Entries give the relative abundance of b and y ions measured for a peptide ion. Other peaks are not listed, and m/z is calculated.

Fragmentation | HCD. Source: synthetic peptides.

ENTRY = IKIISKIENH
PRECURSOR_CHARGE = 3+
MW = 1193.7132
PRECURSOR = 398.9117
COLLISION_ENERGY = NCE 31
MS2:
156.077 [0.80] = y1
242.186 [0.34] = b2
256.627 [0.05] = y4^2
270.120 [0.43] = y2
320.674 [0.12] = y5^2
355.270 [0.24] = b3
364.190 [0.42] = y6^2
399.162 [0.40] = y3
420.732 [0.58] = y7^2
468.354 [0.02] = b4
477.274 [0.73] = y8^2
512.246 [0.53] = y4
541.322 [0.58] = y9^2
555.386 [0.08] = b5
640.341 [0.20] = y5
683.481 [0.05] = b6
727.373 [1.00] = y6
840.457 [0.41] = y7
953.541 [0.07] = y8

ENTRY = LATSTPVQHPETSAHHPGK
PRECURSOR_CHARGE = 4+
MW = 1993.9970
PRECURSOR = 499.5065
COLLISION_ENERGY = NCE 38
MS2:
147.113 [0.13] = y1
185.128 [0.36] = b2
204.134 [0.23] = y2
219.627 [0.01] = y4^2
286.176 [0.05] = b3
288.156 [0.02] = y5^2
301.187 [1.00] = y3
354.177 [0.04] = y10^3
367.191 [0.01] = y7^2
417.714 [0.02] = y8^2
438.246 [0.16] = y4
482.236 [0.01] = y9^2
507.923 [0.16] = y14^3
530.762 [0.24] = y10^2
575.305 [0.05] = y5
599.292 [0.12] = y11^2
646.342 [0.05] = y6
712.855 [0.07] = y13^2
733.374 [0.12] = y7
761.381 [0.29] = y14^2
811.905 [0.02] = y15^2
834.422 [0.12] = y8
855.421 [0.01] = y16^2
963.464 [0.06] = y9
1060.517 [0.48] = y10
1197.576 [0.08] = y11

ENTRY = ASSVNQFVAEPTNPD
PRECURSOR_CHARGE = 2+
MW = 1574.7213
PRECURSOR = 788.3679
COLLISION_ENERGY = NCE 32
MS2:
159.076 [0.01] = b2
231.098 [1.00] = y2
345.140 [0.11] = y3
345.177 [0.02] = b4
459.220 [0.02] = b5
543.241 [0.30] = y5
587.278 [0.04] = b6
672.284 [0.03] = y6
734.347 [0.04] = b7
743.321 [0.02] = y7
833.415 [0.04] = b8
904.452 [0.03] = b9
1033.495 [0.03] = b10

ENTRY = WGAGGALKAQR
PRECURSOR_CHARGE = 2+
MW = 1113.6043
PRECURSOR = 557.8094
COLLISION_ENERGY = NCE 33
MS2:
175.119 [0.21] = y1
244.108 [0.55] = b2
303.178 [0.10] = y2
308.200 [0.02] = y5^2
315.145 [0.20] = b3
343.719 [0.02] = y6^2
372.167 [0.06] = b4
372.230 [0.09] = y7^2
374.215 [0.41] = y3
400.741 [0.41] = y8^2
429.188 [0.04] = b5
436.259 [0.73] = y9^2
464.770 [1.00] = y10^2
500.225 [0.06] = b6
502.310 [0.32] = y4
613.309 [0.04] = b7
615.394 [0.31] = y5
686.431 [0.15] = y6
741.404 [0.02] = b8
743.452 [0.26] = y7
800.474 [0.65] = y8
871.511 [0.38] = y9
928.532 [0.70] = y10

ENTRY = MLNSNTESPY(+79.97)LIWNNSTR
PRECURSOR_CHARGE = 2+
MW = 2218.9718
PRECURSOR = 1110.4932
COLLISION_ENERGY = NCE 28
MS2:
175.119 [0.07] = y1
245.132 [0.14] = b2
276.167 [0.04] = y2
359.175 [0.17] = b3
363.199 [0.05] = y3
446.207 [0.04] = b4
477.242 [0.20] = y4
560.250 [0.05] = b5
591.284 [0.34] = y5
661.297 [0.05] = b6
672.311 [0.12] = y10^2
777.364 [0.94] = y6
790.340 [0.04] = b7
877.372 [0.05] = b8
890.448 [0.28] = y7
1003.532 [0.14] = y8
1343.614 [1.00] = y10
1430.646 [0.70] = y11
1559.689 [0.11] = y12
1660.737 [0.12] = y13

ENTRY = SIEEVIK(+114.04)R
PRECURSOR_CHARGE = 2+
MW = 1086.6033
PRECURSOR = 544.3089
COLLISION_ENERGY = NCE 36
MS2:
175.119 [0.23] = y1
201.123 [0.31] = b2
315.208 [0.03] = y4^2
330.166 [0.12] = b3
417.257 [0.28] = y2
459.209 [0.07] = b4
530.341 [0.55] = y3
629.409 [0.46] = y4
758.452 [0.47] = y5
887.495 [1.00] = y6

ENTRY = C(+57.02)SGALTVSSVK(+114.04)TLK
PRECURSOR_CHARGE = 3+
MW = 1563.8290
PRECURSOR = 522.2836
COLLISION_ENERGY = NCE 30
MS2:
147.113 [0.16] = y1
248.070 [0.07] = b2
260.197 [0.08] = y2
305.091 [0.07] = b3
351.729 [0.05] = y5^2
361.245 [0.13] = y3
376.129 [0.19] = b4
395.245 [0.06] = y6^2
438.761 [0.15] = y7^2
488.295 [0.03] = y8^2
489.213 [0.15] = b5
538.819 [0.01] = y9^2
590.260 [0.25] = b6
603.382 [0.41] = y4
689.329 [0.05] = b7
702.451 [0.24] = y5
702.906 [0.01] = y13^2
776.361 [0.01] = b8
789.483 [0.42] = y6
876.515 [1.00] = y7
975.583 [0.14] = y8
1076.631 [0.05] = y9

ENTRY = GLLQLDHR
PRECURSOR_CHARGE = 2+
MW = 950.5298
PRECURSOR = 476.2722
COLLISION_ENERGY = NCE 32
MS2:
171.113 [0.23] = b2
175.119 [0.16] = y1
284.197 [0.12] = b3
312.178 [1.00] = y2
334.677 [0.08] = y5^2
391.219 [0.28] = y6^2
412.255 [0.03] = b4
427.205 [0.16] = y3
447.761 [0.03] = y7^2
540.289 [0.47] = y4
668.347 [0.56] = y5
781.432 [0.34] = y6

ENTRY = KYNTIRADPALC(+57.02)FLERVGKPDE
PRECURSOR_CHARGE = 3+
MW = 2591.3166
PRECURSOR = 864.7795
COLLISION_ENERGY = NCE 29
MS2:
148.060 [0.03] = y1
263.087 [0.09] = y2
292.166 [0.03] = b2
360.140 [1.00] = y3
400.717 [0.03] = y7^2
481.756 [0.28] = b8^2
488.235 [0.06] = y4
521.780 [0.06] = y9^2
545.257 [0.06] = y5
565.801 [0.19] = b10^2
595.314 [0.03] = y10^2
622.343 [0.16] = b11^2
675.330 [0.09] = y11^2
702.359 [0.16] = b12^2
731.872 [0.06] = y12^2
775.893 [0.06] = b13^2
800.426 [0.09] = y7
815.917 [0.22] = y14^2
832.435 [0.06] = b14^2
929.469 [0.12] = y8
962.505 [0.44] = b8
975.007 [0.09] = b16^2
1024.541 [0.06] = b17^2
1042.553 [0.12] = y9
1043.541 [0.06] = y18^2
1053.052 [0.09] = b18^2
1117.099 [0.81] = b19^2
1130.595 [0.06] = b10
1151.086 [0.09] = y20^2
1189.621 [0.09] = y10
1232.618 [0.06] = y21^2
1243.679 [0.03] = b11
1349.652 [0.06] = y11

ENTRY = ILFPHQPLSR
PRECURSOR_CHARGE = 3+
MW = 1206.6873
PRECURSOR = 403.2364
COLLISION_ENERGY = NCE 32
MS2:
175.119 [0.07] = y1
227.175 [0.11] = b2
262.151 [0.05] = y2
369.206 [0.64] = y6^2
375.235 [0.03] = y3
417.733 [0.53] = y7^2
472.288 [1.00] = y4
491.267 [0.06] = y8^2
547.809 [0.01] = y9^2
600.346 [0.57] = y5
737.405 [0.31] = y6
834.458 [0.30] = y7